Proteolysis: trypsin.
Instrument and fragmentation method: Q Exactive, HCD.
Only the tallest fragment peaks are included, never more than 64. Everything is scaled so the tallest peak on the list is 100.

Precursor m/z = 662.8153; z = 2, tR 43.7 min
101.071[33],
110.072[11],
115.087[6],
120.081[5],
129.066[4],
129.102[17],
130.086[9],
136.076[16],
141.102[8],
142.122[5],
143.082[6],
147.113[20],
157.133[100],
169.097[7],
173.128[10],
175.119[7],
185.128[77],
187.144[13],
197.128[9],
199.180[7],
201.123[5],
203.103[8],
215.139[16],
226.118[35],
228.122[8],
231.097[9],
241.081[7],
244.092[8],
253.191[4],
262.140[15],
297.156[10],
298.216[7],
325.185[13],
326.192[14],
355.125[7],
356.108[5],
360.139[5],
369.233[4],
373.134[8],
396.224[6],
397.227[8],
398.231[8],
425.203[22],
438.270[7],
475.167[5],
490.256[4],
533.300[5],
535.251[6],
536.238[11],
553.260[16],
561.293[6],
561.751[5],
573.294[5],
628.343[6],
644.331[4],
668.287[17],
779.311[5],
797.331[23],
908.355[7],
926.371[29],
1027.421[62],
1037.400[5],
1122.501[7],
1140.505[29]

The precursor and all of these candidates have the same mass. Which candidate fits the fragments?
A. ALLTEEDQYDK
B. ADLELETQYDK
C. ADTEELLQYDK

(A)

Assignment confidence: near certain
Interpreted peaks:
y1: 147.113
y2: 262.140
y3: 425.203
y4: 553.260
y5: 668.287
y6: 797.331
y7: 926.371
y8: 1027.421
y9: 1140.505
b2: 185.128
b3: 298.216
y1-H2O: 129.102
y1-NH3: 130.086
y4-H2O: 535.251
y4-NH3: 536.238
y7-H2O: 908.355
y9-H2O: 1122.501
y9-H2O(2+): 561.751
a2: 157.133
int. LT-CO: 187.144
int. LT-H2O: 197.128
int. TE-CO: 203.103
int. LT: 215.139
int. TE: 231.097
int. DQ: 244.092
int. EDQ-H2O: 355.125
int. TEE: 360.139
int. EDQ: 373.134
int. TEED: 475.167
imm(Q): 101.071
imm(Y): 136.076